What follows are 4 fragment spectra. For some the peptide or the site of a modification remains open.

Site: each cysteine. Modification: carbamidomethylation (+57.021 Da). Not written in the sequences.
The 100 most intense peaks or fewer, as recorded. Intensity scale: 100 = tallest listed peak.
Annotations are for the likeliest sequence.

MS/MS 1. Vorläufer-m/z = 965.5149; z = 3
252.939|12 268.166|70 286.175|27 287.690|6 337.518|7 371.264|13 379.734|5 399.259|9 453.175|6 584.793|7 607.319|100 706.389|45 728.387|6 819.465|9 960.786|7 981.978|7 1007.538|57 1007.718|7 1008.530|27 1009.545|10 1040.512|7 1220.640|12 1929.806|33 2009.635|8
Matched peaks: [(268.166, "b3-H2O"), (286.175, "b3"), (371.264, "a4"), (399.259, "b4"), (607.319, "y5"), (706.389, "y6"), (819.465, "y7"), (1007.538, "y9"), (1220.640, "y12")]
Possible sequences: {"ATLIPGGSESLVFTTLSGGVGMLVPFTSR": "90%"}
Calculated mass: 2893.5259 Da | Precursor error: -1.1 ppm | Species: Nematostella vectensis | Neutral mass: 2893.523 Da

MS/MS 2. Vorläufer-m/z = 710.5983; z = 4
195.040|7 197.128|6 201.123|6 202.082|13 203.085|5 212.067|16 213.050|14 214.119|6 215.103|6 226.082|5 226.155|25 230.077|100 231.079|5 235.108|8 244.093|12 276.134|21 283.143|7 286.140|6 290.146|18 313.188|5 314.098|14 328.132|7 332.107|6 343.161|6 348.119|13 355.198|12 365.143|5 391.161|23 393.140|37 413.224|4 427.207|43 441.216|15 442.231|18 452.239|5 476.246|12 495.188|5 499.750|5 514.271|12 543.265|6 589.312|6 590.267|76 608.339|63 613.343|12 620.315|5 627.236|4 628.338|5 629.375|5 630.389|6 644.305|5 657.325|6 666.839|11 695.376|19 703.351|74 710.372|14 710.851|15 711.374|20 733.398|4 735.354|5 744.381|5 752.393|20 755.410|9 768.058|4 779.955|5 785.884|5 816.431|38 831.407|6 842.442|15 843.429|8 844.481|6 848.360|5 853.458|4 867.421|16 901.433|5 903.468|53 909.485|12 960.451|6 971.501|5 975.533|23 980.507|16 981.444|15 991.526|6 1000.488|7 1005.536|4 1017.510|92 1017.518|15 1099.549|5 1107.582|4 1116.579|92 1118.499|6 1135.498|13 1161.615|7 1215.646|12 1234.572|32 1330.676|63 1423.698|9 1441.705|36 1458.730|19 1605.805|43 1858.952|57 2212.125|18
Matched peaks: [(201.123, "internal SL"), (202.082, "a2"), (203.085, "a2+i"), (212.067, "b2-H2O"), (213.050, "b2-NH3"), (214.119, "internal VN"), (215.103, "internal DV"), (226.155, "internal PK"), (230.077, "b2"), (231.079, "b2+i"), (235.108, "internal FS"), (244.093, "internal QD"), (276.134, "internal FQ"), (290.146, "y2"), (313.188, "internal SPK"), (343.161, "internal QDV"), (355.198, "internal PKE"), (365.143, "a3"), (391.161, "internal FQD"), (393.140, "b3"), (427.207, "y3"), (442.231, "internal SPKE"), (452.239, "y7²⁺"), (590.267, "y4"), (608.339, "internal PKEPGV"), (620.315, "y16³⁺"), (627.236, "b5"), (644.305, "internal PGVFQD"), (657.325, "y11-NH3²⁺"), (703.351, "y5"), (816.431, "y6"), (903.468, "y7"), (960.451, "b17-NH3²⁺"), (1000.488, "y8-NH3"), (1017.510, "y8"), (1099.549, "y9-NH3"), (1116.579, "y9"), (1135.498, "b10"), (1215.646, "y10"), (1234.572, "b11"), (1330.676, "y11"), (1441.705, "y12-NH3"), (1458.730, "y12"), (1605.805, "y13"), (1858.952, "y16")]
Possible sequences: {"DNYFSPKEPGVFQDVVNSLLYHDR": "99%"}
Calculated mass: 2838.3613 Da | Precursor error: +1.0 ppm | Species: Nematostella vectensis | Neutral mass: 2838.364 Da

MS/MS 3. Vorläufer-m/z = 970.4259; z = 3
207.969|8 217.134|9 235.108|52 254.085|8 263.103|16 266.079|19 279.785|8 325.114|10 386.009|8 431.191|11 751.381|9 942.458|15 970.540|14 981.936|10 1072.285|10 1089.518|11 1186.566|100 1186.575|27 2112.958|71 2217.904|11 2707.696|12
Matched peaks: [(235.108, "a2"), (263.103, "b2"), (431.191, "internal DPFA"), (942.458, "y10"), (1089.518, "y11"), (1186.575, "y12"), (2112.958, "y20")]
Possible sequences: {"DFFGTNDPFADFFSDPFGGMAGLGSHR": "60%"}
Neutral mass: 2908.256 Da

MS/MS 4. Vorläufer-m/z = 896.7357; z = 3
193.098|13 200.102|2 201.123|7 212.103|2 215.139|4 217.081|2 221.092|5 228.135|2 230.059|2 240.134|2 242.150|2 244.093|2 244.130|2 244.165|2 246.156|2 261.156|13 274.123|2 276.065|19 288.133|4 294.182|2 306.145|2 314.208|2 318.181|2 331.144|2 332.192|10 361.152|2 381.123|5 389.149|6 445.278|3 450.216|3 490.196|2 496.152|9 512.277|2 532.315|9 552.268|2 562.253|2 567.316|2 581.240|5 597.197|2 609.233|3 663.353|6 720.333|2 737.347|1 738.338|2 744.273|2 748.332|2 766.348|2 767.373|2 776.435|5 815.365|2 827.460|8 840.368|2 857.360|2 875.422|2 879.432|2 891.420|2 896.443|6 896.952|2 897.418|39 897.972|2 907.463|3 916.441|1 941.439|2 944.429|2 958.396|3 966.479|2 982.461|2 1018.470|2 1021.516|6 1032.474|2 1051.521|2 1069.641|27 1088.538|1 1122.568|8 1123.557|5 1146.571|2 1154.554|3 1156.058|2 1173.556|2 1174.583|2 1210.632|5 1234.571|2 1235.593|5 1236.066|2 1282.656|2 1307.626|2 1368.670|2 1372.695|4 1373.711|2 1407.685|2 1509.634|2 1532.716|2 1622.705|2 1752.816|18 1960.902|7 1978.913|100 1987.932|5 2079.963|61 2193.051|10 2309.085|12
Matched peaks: [(193.098, "a2"), (201.123, "internal SL"), (215.139, "internal IT"), (221.092, "b2"), (242.150, "internal LAG"), (244.130, "y3-NH3"), (261.156, "y3"), (276.065, "internal CD"), (332.192, "y4"), (381.123, "b3"), (389.149, "internal CDI"), (445.278, "y5"), (490.196, "internal CDIT"), (496.152, "b4"), (532.315, "y6"), (581.240, "a5"), (609.233, "b5"), (663.353, "y7"), (744.273, "internal PEGYCH"), (776.435, "y8"), (907.463, "y9"), (941.439, "y17²⁺"), (1021.516, "y10"), (1122.568, "y11"), (1154.554, "y21²⁺"), (1234.571, "y22²⁺"), (1372.695, "y13"), (1532.716, "y14"), (1752.816, "y16"), (1960.902, "y18-H2O"), (1978.913, "y18"), (2079.963, "y19"), (2193.051, "y20")]
Possible sequences: {"GYCDITPEGYCHLTNMLMSLAGGK": "99%"}
Calculated mass: 2687.1852 Da | Precursor error: +0.0 ppm | Species: Nematostella vectensis | Neutral mass: 2687.185 Da

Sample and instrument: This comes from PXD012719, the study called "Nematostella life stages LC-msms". Sample from Nematostella vectensis. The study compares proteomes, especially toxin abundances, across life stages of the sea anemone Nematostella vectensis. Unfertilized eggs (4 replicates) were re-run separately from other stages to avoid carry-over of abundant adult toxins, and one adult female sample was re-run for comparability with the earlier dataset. Proteins were proteolysed with trypsin. Source instrument: Q Exactive. Multiply charged fragments may be listed at their singly charged m/z, since the data were charge-deconvoluted.